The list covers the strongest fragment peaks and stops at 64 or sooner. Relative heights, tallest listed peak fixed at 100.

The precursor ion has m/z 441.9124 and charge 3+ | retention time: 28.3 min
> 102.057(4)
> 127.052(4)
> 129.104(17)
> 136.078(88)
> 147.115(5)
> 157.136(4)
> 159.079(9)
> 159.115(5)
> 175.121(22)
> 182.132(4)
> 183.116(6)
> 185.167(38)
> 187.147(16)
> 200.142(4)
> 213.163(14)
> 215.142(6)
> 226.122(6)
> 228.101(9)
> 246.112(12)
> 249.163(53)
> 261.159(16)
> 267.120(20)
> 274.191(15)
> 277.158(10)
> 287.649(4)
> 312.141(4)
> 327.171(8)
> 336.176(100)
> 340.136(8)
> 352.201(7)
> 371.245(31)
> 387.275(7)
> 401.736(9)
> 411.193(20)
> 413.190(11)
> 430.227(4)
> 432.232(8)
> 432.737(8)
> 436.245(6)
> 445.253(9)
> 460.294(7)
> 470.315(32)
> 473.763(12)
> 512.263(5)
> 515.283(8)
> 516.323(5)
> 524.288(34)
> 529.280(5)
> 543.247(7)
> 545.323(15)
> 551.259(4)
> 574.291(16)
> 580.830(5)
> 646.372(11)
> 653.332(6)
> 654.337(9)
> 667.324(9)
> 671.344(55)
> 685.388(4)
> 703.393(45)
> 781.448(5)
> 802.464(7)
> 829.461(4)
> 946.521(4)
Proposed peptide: YLTGSVGTGANKR
Confidence: 99%
Calculated mass: 1322.6943 Da; Precursor mass error: +15.9 ppm; Bonds covered: 9 of 12; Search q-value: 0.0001; From protein: Peptidoglycan binding domain protein (BN424_mp0035, A0A1Z5AWZ2); Protein positions: 57-69; Order not fixed by the main ion series: G9-K12
Ion assignments:
ion	m/z
imm Y	136.08
y1+	175.12
internal TGS-H2O	228.10
internal TGS	246.11
a2+	249.16
b2+	277.16
y7++	352.20
y8++	401.74
y9-H2O++	436.25
y9++	445.25
y10++	473.76
y11-H2O++	515.28
y11++	524.29
y5+	545.32
y12++	580.83
y6+	646.37
y7-H2O+	685.39
y7+	703.39
y8+	802.46
y10+	946.52

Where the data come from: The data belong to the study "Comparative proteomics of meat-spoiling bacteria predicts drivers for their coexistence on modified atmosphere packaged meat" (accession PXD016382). Conditions of this sample: material: bacterial cells; medium: meat simulation medium; time: exponential growth phase. Proteolysis: trypsin. Spectra were recorded on Q Exactive HF-X using HCD fragmentation.